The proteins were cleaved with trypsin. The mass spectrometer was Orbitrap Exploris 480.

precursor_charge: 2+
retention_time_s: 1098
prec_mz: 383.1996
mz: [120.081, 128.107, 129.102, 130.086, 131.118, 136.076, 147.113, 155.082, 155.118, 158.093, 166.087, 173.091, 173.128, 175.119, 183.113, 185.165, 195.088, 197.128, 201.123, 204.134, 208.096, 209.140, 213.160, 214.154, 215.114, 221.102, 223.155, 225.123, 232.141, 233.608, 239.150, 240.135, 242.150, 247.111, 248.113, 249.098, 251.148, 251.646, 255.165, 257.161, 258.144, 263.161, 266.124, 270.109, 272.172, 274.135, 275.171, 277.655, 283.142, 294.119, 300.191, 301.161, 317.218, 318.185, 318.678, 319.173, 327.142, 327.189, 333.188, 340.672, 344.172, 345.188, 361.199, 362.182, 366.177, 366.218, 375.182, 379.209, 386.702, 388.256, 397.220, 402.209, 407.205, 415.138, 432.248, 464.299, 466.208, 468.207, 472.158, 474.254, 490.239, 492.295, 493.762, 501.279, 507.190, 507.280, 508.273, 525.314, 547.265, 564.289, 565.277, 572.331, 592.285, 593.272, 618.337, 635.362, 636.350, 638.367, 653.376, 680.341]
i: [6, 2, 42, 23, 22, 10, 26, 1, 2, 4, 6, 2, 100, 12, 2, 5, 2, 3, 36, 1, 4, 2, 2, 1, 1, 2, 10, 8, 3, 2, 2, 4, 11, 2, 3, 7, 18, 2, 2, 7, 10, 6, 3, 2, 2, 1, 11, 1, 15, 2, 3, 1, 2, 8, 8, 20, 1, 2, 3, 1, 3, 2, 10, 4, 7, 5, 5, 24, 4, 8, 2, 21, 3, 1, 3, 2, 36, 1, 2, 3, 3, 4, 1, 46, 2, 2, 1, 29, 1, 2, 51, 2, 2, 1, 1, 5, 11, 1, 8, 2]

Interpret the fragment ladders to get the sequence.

Precursor: m/z 383.1996; charge: 2+; neutral mass: 764.385 Da.

In the y series, reading runs from the C-terminus and begins at water plus a proton (19.018):
y1 175.119: +156.101 = R
y2 232.141: +57.022 = G
y3 319.173: +87.032 = S
y4 466.208: +147.035 = M(+15.99)
y5 565.277: +99.069 = V
MH+ minus the last y ion: 200.11 = possibly L/I + S, or T + V (order not shown)

The b series goes from the N-terminus, and its starting value is a proton (1.007):
b2 201.123: +200.116 = possibly L/I + S, or T + V (order not shown)
b3 300.191: +99.068 = V

These singly charged ions give only part of the sequence: [200.116 Da]VM[Oxidation]SGR.

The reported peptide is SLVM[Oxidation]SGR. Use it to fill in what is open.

The gap of 200.116 is SL, calculated 200.116.
Calculated mass 764.385 Da; observed 764.385 Da.

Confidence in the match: 99%
Fragment assignments:
* 158.093 = y1-NH3
* 173.128 = a2
* 175.119 = y1
* 183.113 = b2-H2O
* 201.123 = b2
* 215.114 = y2-NH3
* 232.141 = y2
* 233.608 = y4^2+
* 274.135 = y5-H2O^2+
* 283.142 = y5^2+
* 300.191 = b3
* 301.161 = y3-H2O
* 319.173 = y3
* 402.209 = y4-CH4SO
* 466.208 = y4
* 501.279 = y5-CH4SO
* 547.265 = y5-H2O
* 565.277 = y5